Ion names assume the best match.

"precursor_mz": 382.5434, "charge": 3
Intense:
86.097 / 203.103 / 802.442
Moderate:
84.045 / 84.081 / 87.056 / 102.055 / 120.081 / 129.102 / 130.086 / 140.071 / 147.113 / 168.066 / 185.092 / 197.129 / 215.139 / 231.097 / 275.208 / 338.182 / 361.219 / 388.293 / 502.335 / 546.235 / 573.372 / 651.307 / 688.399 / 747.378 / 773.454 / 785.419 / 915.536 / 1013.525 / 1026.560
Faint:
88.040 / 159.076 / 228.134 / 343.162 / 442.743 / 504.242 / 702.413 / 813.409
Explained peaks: 147.113 y1, 275.208 y2, 388.293 y3, 502.335 y4, 573.372 y5, 688.399 y6, 802.442 y7, 231.097 b2, 129.102 y1-H2O, 130.086 y1-NH3, 785.419 y7-NH3, 1026.560 y9-H2O, 203.103 a2, 228.134 internal-IN, 343.162 internal-IND, 84.045 E-H2O immonium, 84.081 K-NH3 immonium, 86.097 L/I immonium, 87.056 N immonium, 88.040 D immonium, 102.055 E immonium
Candidate peptides:
- TEINDANLKK - 99%
Chemical formula: C48H84N14O18
Calculated monoisotopic mass: 1144.6088 Da
Precursor mass error: -0.4 ppm
Intensity explained: 73%
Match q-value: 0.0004
Observed mass: 1144.608 Da
Residues whose order the peaks leave open: T1-E2

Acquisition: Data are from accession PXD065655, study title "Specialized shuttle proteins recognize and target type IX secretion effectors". This one is from Flavobacterium johnsoniae. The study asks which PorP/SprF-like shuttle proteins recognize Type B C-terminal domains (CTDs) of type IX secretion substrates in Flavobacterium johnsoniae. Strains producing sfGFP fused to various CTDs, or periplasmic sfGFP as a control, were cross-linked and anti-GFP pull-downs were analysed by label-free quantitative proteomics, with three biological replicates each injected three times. The protease here was trypsin. What were the spectra measured on? Q Exactive Plus. Multiply charged fragments may be listed at their singly charged m/z, since the data were charge-deconvoluted.